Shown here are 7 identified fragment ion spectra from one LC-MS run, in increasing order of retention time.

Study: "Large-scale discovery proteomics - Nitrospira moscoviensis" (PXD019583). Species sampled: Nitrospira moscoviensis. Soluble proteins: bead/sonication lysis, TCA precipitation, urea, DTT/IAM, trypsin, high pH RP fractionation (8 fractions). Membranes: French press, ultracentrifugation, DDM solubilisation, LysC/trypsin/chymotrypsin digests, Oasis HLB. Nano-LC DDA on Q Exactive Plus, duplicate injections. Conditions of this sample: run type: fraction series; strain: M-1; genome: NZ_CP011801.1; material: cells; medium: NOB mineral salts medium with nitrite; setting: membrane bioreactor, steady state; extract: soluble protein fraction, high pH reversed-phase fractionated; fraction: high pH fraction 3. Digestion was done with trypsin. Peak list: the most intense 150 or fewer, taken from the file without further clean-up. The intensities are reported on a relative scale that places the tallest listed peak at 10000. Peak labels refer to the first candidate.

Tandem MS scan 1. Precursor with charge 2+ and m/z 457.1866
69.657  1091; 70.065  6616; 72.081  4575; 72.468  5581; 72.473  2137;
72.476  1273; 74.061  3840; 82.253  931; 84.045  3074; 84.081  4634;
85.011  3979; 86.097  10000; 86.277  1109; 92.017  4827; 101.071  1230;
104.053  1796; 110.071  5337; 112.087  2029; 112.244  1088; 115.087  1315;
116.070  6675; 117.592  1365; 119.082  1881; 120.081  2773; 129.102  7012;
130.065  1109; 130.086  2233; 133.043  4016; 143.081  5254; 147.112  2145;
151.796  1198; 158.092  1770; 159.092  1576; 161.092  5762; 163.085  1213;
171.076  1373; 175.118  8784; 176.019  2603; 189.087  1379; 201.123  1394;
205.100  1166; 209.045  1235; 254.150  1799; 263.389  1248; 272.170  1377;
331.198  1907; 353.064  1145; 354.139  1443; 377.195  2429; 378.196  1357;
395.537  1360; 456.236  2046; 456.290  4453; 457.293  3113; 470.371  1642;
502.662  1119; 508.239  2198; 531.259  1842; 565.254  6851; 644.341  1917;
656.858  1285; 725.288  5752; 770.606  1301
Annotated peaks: imm T 74.06 | imm M 104.05 | imm R-NH3 112.09 | imm C(cam) 133.04 | y1-NH3 158.09 | a2 161.09 | b2-H2O 171.08 | y1 175.12 | b2 189.09 | y3 377.20 | y3 M+1 378.20 | y4 508.24 | y5 565.25 | y6 725.29
Rank 1: STC[Carbamidomethyl]GMAMR
Probability correct: 99%
Share of listed intensity explained: 28%
Backbone bonds with an ion: 5 of 7
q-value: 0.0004
Taxon: Nitrospira moscoviensis

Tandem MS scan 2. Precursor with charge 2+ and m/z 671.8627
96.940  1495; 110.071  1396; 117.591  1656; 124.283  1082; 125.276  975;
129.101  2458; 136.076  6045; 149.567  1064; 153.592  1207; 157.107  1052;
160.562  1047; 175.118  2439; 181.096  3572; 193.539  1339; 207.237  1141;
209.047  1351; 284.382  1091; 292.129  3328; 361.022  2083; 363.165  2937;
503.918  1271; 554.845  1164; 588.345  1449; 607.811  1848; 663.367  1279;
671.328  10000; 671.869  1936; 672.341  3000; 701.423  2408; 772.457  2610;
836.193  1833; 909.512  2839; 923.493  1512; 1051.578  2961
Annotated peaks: imm H 110.07 | y1-H2O 129.10 | imm Y 136.08 | b2 292.13 | b3 363.17 | y5 588.35 | y6 701.42 | y7 772.46 | y8 909.51 | y10 1051.58
Rank 1: YQAAHALGIDRK
Probability correct: 99%
Share of listed intensity explained: 38%
Backbone bonds with an ion: 6 of 11
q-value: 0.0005
Taxon: Nitrospira moscoviensis

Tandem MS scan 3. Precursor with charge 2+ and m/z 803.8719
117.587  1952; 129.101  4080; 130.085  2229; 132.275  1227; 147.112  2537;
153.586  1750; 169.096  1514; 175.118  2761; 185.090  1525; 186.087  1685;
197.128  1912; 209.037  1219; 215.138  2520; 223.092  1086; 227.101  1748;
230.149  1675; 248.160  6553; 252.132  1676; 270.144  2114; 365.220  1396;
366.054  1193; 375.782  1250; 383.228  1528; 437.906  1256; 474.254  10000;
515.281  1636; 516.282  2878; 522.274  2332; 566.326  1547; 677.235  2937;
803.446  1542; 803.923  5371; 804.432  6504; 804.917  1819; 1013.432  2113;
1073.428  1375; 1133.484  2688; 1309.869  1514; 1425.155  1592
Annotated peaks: y1-H2O 129.10 | y1-NH3 130.09 | y1 147.11 | b2-H2O 197.13 | b2 215.14 | int PE 227.10 | y2-H2O 230.15 | y2 248.16 | y4 474.25 | y8 1013.43 | b9 1133.48
Rank 1: ITELHC[Carbamidomethyl]TYDPETK
Probability correct: 90%
Share of listed intensity explained: 40%
Backbone bonds with an ion: 5 of 12
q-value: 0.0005
Taxon: Nitrospira moscoviensis

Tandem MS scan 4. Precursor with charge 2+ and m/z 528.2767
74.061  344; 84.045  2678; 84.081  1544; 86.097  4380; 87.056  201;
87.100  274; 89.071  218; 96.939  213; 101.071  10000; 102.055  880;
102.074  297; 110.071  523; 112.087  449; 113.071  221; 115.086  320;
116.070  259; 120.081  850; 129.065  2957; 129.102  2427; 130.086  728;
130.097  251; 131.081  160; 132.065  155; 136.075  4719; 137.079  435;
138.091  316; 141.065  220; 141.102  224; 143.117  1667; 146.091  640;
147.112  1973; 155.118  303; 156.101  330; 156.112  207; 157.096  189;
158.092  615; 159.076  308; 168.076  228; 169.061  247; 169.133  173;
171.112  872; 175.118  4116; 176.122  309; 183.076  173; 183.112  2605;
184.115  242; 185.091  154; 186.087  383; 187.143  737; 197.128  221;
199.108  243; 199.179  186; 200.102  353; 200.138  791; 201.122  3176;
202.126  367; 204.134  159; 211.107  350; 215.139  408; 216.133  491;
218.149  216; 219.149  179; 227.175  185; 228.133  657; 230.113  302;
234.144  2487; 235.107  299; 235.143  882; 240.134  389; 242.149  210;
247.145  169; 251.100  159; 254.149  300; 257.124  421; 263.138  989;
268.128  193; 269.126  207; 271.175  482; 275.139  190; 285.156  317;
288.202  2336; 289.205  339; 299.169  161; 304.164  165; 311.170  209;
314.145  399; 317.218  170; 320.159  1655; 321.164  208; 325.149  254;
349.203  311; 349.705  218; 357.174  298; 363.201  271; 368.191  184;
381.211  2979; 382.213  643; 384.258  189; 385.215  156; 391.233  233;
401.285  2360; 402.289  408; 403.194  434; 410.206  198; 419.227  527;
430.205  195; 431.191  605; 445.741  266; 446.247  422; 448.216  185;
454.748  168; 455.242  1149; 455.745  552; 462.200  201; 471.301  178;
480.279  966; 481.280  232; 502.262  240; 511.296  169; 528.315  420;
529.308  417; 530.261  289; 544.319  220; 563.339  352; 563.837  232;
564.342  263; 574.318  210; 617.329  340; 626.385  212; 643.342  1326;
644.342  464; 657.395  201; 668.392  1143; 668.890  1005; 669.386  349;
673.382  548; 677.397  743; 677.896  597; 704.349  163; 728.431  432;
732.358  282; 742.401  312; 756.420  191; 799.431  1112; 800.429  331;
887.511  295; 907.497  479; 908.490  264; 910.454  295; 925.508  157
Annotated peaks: imm Q-NH3 84.05 | imm K-NH3 84.08 | a2 101.07 | a2 M+1 102.07 | imm F 120.08 | b2 129.07 | y1-H2O 129.10 | y1-NH3 130.09 | imm Y 136.08 | imm Y M+1 137.08 | y1 147.11 | y2-H2O 216.13 | y2 234.14 | b3 257.12 | int QGV 285.16 | b4 314.15 | int GVY 320.16 | int GVY M+1 321.16 | y3-H2O 363.20 | y3 381.21 | y3 M+1 382.21 | int YVF 410.21 | int GVYV 419.23 | int QGVY 448.22 | y8-H2O++ 455.24 | y8-H2O++ M+1 455.75 | y4 480.28 | y4 M+1 481.28 | y5 643.34 | y5 M+1 644.34 | y7 799.43 | y7 M+1 800.43 | y8-NH3 910.45
Rank 1: GAQGVYVFSK
Probability correct: 99%
Share of listed intensity explained: 44%
Backbone bonds with an ion: 8 of 9
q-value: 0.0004
Taxon: Nitrospira moscoviensis

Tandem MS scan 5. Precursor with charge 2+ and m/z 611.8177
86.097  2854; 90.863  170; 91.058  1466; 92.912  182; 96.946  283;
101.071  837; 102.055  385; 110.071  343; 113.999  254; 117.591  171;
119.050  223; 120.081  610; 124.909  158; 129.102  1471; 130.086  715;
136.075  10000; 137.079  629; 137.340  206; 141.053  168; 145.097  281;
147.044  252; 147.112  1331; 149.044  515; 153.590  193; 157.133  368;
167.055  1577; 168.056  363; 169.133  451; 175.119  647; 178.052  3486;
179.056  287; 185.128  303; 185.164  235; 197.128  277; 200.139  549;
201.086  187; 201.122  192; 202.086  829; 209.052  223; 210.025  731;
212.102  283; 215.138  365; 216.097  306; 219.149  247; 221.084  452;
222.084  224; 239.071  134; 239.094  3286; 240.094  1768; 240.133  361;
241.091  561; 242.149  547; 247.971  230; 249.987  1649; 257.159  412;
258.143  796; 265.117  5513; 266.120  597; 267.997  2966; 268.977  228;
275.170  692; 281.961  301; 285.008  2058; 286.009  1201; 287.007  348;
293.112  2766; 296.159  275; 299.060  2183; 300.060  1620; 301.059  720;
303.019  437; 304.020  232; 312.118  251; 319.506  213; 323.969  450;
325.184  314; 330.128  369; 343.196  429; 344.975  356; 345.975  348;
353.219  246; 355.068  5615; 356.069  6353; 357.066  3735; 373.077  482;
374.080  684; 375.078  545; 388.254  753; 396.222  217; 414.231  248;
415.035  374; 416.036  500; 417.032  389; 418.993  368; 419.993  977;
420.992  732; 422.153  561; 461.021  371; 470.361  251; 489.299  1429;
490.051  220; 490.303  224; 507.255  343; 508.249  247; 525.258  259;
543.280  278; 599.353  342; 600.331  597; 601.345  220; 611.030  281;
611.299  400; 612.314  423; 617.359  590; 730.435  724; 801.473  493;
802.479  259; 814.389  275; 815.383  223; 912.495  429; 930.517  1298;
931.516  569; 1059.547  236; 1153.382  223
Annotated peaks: imm L/I 86.10 | imm Q 101.07 | imm E 102.06 | y1-H2O 129.10 | y1-NH3 130.09 | imm Y 136.08 | imm Y M+1 137.08 | y1 147.11 | y2-H2O 257.16 | y2-NH3 258.14 | a2 265.12 | a2 M+1 266.12 | y2 275.17 | b2 293.11 | int EEA-H2O 312.12 | int LQT-H2O 325.18 | int EEA 330.13 | int LQT 343.20 | y3 388.25 | int ALQT 414.23 | b3 422.15 | y4 489.30 | y4 M+1 490.30 | y5-H2O 599.35 | y5-NH3 600.33 | y5 617.36 | y6 730.44 | y7 801.47 | y7 M+1 802.48 | y8-H2O 912.50 | y8 930.52 | y8 M+1 931.52 | y9 1059.55
Rank 1: YEEALQTLQK
Probability correct: 99%
Share of listed intensity explained: 37%
Backbone bonds with an ion: 9 of 9
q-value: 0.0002
Taxon: Nitrospira moscoviensis

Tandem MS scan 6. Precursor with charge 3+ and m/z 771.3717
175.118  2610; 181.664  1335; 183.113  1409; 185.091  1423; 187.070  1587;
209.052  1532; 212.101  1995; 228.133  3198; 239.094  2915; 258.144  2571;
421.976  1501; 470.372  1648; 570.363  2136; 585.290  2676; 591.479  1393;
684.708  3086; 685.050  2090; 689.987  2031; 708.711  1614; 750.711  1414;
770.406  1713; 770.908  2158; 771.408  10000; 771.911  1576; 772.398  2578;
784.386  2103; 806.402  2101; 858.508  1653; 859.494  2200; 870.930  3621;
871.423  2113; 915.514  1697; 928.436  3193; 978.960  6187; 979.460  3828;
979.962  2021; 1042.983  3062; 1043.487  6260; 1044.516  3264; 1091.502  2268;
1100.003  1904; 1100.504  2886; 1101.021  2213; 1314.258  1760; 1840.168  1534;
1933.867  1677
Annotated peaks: y1 175.12 | b2 228.13 | y4 585.29 | y13++ 806.40 | y14++ 870.93 | y15++ 928.44 | y16++ 978.96 | y16++ M+1 979.46 | y16++ M+2 979.96 | y17++ 1042.98 | y17++ M+1 1043.49 | y18-NH3++ 1091.50 | y18++ 1100.00 | y18++ M+1 1100.50
Rank 1: INQTDENTREEGNILHC[Carbamidomethyl]LR
Probability correct: 90%
Share of listed intensity explained: 40%
Backbone bonds with an ion: 8 of 18
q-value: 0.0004
Taxon: Nitrospira moscoviensis

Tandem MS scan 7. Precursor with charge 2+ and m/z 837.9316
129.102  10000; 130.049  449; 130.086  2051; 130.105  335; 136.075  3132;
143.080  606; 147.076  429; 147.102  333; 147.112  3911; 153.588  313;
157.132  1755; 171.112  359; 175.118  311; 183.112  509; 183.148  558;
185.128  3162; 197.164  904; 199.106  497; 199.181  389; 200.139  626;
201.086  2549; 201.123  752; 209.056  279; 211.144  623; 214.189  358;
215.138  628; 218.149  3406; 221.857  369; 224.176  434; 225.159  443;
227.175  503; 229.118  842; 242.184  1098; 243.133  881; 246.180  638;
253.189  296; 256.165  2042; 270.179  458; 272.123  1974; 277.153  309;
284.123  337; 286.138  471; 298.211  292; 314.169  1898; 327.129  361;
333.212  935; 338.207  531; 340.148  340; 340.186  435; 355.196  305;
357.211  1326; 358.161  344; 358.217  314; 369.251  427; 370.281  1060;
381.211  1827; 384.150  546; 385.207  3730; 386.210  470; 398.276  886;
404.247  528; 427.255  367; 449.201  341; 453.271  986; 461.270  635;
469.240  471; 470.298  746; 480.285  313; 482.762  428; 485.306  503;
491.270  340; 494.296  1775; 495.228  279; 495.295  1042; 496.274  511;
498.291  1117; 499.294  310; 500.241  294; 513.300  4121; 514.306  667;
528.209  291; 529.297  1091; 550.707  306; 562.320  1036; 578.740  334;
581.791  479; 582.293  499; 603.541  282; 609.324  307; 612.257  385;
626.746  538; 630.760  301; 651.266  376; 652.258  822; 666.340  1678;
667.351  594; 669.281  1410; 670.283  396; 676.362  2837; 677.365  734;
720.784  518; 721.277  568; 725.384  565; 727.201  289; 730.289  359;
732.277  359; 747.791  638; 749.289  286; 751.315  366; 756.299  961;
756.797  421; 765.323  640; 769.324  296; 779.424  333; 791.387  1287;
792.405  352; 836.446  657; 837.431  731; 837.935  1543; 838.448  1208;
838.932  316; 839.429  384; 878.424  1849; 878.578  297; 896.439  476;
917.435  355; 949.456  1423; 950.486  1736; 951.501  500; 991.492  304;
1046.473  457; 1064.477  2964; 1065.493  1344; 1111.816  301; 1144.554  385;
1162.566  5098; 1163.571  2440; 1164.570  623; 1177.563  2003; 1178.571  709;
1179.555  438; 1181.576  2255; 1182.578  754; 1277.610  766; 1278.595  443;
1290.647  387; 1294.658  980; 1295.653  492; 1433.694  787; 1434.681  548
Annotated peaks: y1-H2O 129.10 | y1-NH3 130.09 | y1-H2O M+1 130.11 | imm Y 136.08 | y1 147.11 | y2-H2O 200.14 | y2-NH3 201.12 | a2 214.19 | y2 218.15 | b2-H2O 224.18 | b2-NH3 225.16 | b2 242.18 | int LGV 270.18 | int GVD 272.12 | int IGD 286.14 | int PDN 327.13 | a4 370.28 | y3 381.21 | int PDNG 384.15 | int LGVD 385.21 | int LGVD M+1 386.21 | b4 398.28 | int GDLY 449.20 | a5 485.31 | y4 494.30 | y4 M+1 495.30 | b5-NH3 496.27 | b5 513.30 | b5 M+1 514.31 | y11++ 581.79 | b12-H2O++ 582.29 | y5 609.32 | y6 666.34 | b7 725.38 | y7 779.42 | prec++ 837.94 | b9-H2O 878.42 | b9 896.44 | y9 950.49 | y11-H2O 1144.55 | y11 1162.57 | y11 M+1 1163.57 | y11 M+2 1164.57 | b12 1181.58 | b12 M+1 1182.58 | y12 1277.61 | b13 1294.66 | b13 M+1 1295.65 | y14 1433.69
Rank 1: KLGVDPDNGIGDLYAK
Probability correct: 99%
Share of listed intensity explained: 51%
Backbone bonds with an ion: 11 of 15
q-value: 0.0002
Taxon: Nitrospira moscoviensis